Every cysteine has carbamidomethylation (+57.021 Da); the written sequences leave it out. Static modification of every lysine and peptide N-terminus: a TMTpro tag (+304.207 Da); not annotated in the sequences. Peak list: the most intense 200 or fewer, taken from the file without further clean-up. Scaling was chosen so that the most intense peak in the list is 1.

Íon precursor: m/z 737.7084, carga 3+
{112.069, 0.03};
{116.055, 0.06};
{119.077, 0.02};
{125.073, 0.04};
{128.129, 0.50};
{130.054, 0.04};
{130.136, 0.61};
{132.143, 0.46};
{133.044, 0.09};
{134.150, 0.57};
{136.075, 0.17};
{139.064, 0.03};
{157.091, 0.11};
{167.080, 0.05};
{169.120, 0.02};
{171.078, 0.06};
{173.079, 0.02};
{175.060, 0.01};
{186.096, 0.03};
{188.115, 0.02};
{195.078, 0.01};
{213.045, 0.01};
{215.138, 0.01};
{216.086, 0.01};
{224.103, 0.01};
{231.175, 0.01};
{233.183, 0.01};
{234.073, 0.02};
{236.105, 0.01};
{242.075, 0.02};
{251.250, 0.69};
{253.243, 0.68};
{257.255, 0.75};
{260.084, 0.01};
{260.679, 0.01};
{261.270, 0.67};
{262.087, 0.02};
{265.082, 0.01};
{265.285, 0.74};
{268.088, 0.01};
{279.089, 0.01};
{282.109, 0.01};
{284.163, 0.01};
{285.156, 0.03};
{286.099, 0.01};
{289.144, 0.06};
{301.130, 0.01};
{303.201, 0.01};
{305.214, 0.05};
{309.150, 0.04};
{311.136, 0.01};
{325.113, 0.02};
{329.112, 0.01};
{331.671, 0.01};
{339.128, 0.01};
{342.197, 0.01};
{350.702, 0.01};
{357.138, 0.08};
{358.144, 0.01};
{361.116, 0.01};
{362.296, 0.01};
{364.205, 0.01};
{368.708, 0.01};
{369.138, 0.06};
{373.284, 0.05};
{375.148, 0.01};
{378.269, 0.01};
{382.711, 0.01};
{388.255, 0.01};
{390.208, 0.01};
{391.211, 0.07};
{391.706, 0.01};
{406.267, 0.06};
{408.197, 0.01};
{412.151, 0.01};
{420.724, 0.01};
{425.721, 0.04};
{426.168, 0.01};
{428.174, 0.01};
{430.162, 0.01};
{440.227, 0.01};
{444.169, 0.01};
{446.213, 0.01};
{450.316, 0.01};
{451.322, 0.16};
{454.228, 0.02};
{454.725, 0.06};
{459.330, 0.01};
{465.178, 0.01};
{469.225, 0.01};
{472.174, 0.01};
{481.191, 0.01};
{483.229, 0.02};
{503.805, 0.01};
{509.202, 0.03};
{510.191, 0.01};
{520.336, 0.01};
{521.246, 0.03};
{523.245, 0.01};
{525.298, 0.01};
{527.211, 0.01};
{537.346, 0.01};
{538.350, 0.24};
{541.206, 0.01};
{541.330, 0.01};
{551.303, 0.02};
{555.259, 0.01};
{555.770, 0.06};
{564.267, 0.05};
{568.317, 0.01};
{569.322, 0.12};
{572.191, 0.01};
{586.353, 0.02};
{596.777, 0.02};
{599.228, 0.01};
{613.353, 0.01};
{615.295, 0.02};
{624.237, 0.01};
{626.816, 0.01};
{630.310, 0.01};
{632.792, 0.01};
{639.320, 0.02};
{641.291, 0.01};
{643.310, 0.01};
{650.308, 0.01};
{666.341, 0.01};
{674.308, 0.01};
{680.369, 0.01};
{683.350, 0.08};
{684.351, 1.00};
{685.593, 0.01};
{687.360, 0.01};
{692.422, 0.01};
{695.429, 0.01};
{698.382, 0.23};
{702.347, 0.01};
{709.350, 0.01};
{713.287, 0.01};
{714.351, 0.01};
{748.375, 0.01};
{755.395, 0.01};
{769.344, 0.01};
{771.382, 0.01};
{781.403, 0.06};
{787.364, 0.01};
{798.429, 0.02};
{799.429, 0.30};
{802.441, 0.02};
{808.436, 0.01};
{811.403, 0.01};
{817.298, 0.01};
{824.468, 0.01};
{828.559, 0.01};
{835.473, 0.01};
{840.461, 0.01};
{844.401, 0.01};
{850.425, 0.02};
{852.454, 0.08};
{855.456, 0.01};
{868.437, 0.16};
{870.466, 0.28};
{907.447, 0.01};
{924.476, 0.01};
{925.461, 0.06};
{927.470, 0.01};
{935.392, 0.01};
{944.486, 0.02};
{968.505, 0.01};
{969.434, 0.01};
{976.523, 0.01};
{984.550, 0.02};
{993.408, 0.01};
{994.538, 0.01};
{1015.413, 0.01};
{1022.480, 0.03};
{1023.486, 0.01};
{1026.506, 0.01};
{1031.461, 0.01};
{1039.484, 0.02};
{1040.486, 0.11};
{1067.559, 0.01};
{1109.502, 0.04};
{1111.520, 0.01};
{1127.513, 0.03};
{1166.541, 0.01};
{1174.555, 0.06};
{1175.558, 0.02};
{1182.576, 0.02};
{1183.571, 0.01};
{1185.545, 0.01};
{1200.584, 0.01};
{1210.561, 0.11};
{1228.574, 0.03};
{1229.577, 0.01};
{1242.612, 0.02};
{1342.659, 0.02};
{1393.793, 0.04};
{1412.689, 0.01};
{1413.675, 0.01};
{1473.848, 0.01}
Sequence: TYDPSGDSTLATCSK
Assignment confidence: 0.99
Other candidates: none
Modified residues: only the fixed ones; Theoretical neutral mass: 2210.1022 Da; Error: +0.5 ppm; Explained intensity: 49%; Cleavages seen: 14 of 14; Observed mass: 2210.103 Da; Order not fixed by the main ion series: none
Marked peaks: 128.13 reporter | 130.14 reporter | 132.14 reporter | 133.04 C(cam) immonium | 134.15 reporter | 136.08 Y immonium | 305.21 intact tag | 357.14 DPSG internal | 358.14 DPSG internal iso1 | 378.27 a(1) | 391.21 y(4)-18^2 | 391.71 y(4)-17^2 | 406.27 b(1) | 444.17 PSGDS internal | 451.32 y(1) | 520.34 y(2)-18 | 538.35 y(2) | 541.33 a(2) | 569.32 b(2) | 666.34 b(3)-18 | 680.37 y(3)-18 | 684.35 b(3) | 698.38 y(3) | 781.40 b(4) | 799.43 y(4) | 850.43 b(5)-18 | 852.45 y(5)-18 | 868.44 b(5) | 870.47 y(5) | 907.45 b(6)-18 | 925.46 b(6) | 1022.48 b(7)-18 | 1023.49 b(7)-18 iso1 | 1040.49 b(7) | 1067.56 y(7)-17 | 1109.50 b(8)-18 | 1127.51 b(8) | 1210.56 b(9)-18 | 1228.57 b(9) | 1229.58 b(9) iso1 | 1412.69 b(11) | 1413.68 y(11)-17

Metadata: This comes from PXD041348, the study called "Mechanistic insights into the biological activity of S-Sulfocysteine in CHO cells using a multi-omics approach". This sample is of Cricetulus griseus origin. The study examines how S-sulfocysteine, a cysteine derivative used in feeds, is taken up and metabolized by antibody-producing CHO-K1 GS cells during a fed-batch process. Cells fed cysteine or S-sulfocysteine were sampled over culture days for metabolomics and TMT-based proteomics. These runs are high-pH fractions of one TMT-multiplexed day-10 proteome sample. Cleaved with trypsin. The instrument in this experiment was timsTOF Pro.